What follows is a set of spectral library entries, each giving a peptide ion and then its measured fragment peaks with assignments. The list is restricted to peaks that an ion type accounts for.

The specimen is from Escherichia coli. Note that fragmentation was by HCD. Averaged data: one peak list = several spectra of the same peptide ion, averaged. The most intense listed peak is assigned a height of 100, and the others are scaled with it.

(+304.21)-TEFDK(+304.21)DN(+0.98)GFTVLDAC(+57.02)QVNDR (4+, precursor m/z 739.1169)
- m/z 101.072: 28 = Imm-Q
- m/z 102.056: 16 = Imm-E
- m/z 133.044: 33 = Imm-C(cam)
- m/z 158.094: 12 = y1-NH3
- m/z 173.130: 13 = TV-CO internal
- m/z 175.120: 100 = y1
- m/z 183.115: 11 = TV-H2O internal
- m/z 201.126: 13 = TV internal
- m/z 229.120: 16 = LD internal
- m/z 261.103: 12 = C(+57.02)Q-CO internal
- m/z 289.099: 13 = C(+57.02)Q internal
- m/z 290.148: 20 = y2
- m/z 305.212: 31 = cleaved tag
- m/z 387.167: 13 = y3-NH3
- m/z 404.194: 33 = y3
- m/z 406.260: 13 = b1
- m/z 503.262: 39 = y4
- m/z 535.304: 23 = b2
- m/z 614.294: 16 = y5-NH3
- m/z 615.363: 18 = b5^2
- m/z 631.321: 33 = y5
- m/z 672.869: 43 = b6^2
- m/z 730.383: 48 = b7^2
- m/z 758.894: 30 = b8^2
- m/z 791.351: 38 = y6
- m/z 797.406: 22 = b4
- m/z 832.431: 20 = b9^2
- m/z 862.389: 34 = y7
- m/z 873.948: 41 = b10-H2O^2
- m/z 882.954: 23 = b10^2
- m/z 932.488: 12 = b11^2
- m/z 977.416: 53 = y8
- m/z 1090.502: 21 = y9
Match confidence: 99%

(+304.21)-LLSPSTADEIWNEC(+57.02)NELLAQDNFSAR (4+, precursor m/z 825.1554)
- m/z 102.056: 26 = Imm-E
- m/z 133.044: 11 = Imm-C(cam)
- m/z 159.093: 100 = Imm-W
- m/z 175.120: 30 = y1
- m/z 226.084: 9 = NE-H2O internal
- m/z 244.094: 22 = NE internal
- m/z 245.077: 15 = DE internal
- m/z 246.158: 9 = y2
- m/z 275.082: 9 = C(+57.02)N internal
- m/z 301.132: 7 = WN internal
- m/z 305.211: 13 = cleaved tag
- m/z 333.190: 13 = y3
- m/z 404.126: 18 = NEC(+57.02) internal
- m/z 418.296: 53 = b1
- m/z 430.173: 7 = WNE internal
- m/z 472.207: 15 = PSTAD internal
- m/z 480.259: 10 = y4
- m/z 531.381: 51 = b2
- m/z 594.304: 33 = y5
- m/z 600.403: 23 = b3-H2O
- m/z 601.249: 8 = PSTADE internal
- m/z 618.414: 60 = b3
- m/z 709.331: 32 = y6
- m/z 802.502: 8 = b5
- m/z 820.362: 9 = y7-NH3
- m/z 837.390: 36 = y7
- m/z 885.535: 8 = b6-H2O
- m/z 908.428: 70 = y8
- m/z 974.588: 8 = b7
- m/z 1021.513: 43 = y9
- m/z 1089.611: 16 = b8
- m/z 1218.658: 36 = b9
- m/z 1331.740: 17 = b10
Match confidence: 99%